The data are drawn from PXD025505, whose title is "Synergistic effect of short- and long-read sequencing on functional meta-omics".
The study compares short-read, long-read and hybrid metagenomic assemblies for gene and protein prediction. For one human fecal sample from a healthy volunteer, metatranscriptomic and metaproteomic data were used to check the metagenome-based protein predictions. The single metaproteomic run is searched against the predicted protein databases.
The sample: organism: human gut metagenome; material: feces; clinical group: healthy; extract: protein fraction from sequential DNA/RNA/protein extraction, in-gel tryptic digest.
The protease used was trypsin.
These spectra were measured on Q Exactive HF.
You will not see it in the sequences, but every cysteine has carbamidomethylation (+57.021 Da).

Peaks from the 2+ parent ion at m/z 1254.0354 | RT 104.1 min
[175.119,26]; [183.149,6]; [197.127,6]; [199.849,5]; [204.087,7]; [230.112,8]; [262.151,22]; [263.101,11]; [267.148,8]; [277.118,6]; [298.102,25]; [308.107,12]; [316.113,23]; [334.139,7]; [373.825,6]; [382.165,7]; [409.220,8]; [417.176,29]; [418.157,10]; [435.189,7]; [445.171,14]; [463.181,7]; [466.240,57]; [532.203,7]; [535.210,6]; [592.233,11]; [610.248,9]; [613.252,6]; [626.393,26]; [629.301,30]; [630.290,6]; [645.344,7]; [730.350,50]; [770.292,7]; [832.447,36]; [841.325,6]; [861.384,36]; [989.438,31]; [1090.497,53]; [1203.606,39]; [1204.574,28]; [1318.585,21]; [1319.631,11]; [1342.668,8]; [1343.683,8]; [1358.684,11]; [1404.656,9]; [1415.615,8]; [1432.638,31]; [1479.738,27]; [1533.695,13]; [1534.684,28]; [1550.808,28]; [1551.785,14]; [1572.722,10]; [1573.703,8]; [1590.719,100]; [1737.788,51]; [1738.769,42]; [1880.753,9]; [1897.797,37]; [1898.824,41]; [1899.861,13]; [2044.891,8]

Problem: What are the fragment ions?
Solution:
175.119  y1
262.151  y2
409.220  y3
466.240  y4
629.301  y5
730.350  y6
861.384  y7
989.438  y8
1090.497  y9
1432.638  y12
1533.695  y13
1590.719  y14
1737.788  y15
1897.797  y16
2044.891  y17
316.113  b3
463.181  b4
610.248  b5
770.292  b6
1415.615  y12-NH3
1572.722  y14-H2O
1573.703  y14-NH3
298.102  b3-H2O
445.171  b4-H2O
592.233  b5-H2O
435.189  a4
230.112  TQ internal
263.101  DF internal
308.107  FC internal
334.139  ADF internal

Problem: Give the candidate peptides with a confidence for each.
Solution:
* EADFFCFGTNDLTQMTYGFSR, secure, 99%

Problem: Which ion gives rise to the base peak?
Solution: m/z 1590.719 is y14: the last 14 residues (GTNDLTQMTYGFSR), charge 1+.

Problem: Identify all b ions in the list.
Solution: b3, b4, b5 and b6.

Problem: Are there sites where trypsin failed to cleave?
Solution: No missed sites.